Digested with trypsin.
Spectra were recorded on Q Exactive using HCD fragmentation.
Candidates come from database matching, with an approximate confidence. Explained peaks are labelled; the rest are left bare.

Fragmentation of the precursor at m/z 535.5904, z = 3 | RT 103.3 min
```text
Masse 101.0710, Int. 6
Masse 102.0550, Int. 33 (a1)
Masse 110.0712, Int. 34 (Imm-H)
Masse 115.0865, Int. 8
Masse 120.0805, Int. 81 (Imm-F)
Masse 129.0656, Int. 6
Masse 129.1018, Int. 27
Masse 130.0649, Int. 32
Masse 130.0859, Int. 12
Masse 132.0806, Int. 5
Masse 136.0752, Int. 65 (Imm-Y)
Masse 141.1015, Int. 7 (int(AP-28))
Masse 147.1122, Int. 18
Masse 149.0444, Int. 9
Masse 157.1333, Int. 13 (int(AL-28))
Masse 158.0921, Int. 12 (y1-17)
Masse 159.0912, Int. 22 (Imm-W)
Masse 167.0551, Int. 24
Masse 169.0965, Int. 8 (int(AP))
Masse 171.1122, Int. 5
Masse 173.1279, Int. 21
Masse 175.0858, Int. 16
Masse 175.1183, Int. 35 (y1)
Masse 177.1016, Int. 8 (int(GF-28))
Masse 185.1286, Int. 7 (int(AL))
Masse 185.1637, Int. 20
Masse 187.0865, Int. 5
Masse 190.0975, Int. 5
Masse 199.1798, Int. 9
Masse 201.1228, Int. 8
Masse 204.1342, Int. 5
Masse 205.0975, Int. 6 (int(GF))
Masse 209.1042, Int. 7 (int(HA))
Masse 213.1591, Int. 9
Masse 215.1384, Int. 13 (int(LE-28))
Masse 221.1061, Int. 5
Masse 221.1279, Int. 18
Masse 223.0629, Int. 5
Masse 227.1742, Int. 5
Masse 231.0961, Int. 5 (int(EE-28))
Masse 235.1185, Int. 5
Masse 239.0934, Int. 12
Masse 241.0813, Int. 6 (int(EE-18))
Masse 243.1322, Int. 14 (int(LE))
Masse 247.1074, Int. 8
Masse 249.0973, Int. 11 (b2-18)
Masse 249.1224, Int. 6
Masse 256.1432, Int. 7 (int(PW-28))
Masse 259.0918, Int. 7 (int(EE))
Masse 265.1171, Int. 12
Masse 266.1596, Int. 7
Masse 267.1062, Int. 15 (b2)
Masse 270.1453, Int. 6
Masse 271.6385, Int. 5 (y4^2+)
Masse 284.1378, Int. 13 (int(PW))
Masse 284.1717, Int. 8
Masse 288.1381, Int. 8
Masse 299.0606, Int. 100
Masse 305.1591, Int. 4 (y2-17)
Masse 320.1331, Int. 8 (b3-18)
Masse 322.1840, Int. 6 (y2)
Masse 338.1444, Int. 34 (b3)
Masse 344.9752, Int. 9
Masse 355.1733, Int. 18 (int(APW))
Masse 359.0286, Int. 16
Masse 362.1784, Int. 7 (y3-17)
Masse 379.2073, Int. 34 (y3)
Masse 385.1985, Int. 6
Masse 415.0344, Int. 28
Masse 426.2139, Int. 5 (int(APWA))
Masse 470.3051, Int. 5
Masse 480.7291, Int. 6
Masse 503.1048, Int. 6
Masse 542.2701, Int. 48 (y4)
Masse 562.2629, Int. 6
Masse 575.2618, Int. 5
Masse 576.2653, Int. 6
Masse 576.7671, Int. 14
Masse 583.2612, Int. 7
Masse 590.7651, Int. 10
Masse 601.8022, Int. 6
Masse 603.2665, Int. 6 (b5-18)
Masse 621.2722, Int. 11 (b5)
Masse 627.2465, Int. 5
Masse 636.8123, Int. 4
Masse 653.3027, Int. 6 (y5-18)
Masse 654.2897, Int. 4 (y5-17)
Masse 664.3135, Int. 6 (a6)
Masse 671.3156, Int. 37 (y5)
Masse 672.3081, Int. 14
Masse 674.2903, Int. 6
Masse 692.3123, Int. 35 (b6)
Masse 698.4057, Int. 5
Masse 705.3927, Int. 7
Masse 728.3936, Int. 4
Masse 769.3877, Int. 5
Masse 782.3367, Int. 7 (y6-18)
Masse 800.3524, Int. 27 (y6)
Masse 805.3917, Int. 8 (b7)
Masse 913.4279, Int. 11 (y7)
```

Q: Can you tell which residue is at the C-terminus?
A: Arginine, written R.

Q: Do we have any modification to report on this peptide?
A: No reportable modification.

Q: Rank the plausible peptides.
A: EHAPWALEEYGFR (99%)